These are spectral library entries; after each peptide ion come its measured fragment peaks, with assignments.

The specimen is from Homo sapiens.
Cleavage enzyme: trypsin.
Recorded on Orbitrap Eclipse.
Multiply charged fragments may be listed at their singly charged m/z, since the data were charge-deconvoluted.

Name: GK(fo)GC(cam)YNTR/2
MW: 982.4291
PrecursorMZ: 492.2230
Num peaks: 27
110.071 2
110.284 1
112.075 29
129.102 4
136.075 6 immonium Y
147.112 2
160.798 2
175.118 5 y1
179.584 2
181.623 9
186.122 4 a2
189.168 2
207.112 4
214.118 17 b2
271.141 4 b3
276.168 3 y2
390.209 5 y3
414.214 2
421.994 3
426.175 6
463.714 6 y7++
474.700 3
540.226 2
553.272 11 y4
713.299 13 y5
748.425 4
770.323 100 y6
How sure: 0.90

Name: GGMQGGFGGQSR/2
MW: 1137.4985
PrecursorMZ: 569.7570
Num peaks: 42
129.102 1
141.102 2
169.097 3
175.119 13 y1
178.053 1
197.128 1
226.119 10
244.130 1
246.091 2 b3
260.106 1
263.118 2
276.172 1
337.189 1
338.191 2
354.213 2
355.217 2
356.206 1
372.226 53
373.228 100
384.189 3
395.193 1
401.216 3
423.244 2
438.217 3
447.232 1 y4
472.297 2
481.243 5
495.224 1
498.270 2
504.253 4 y5
535.258 1
536.014 1
548.090 1
551.297 8
552.283 13
564.793 1
651.326 1 y6
708.345 3 y7
728.356 1
765.367 16 y8
876.394 3 y9-NH3
893.423 3 y9
How sure: 0.99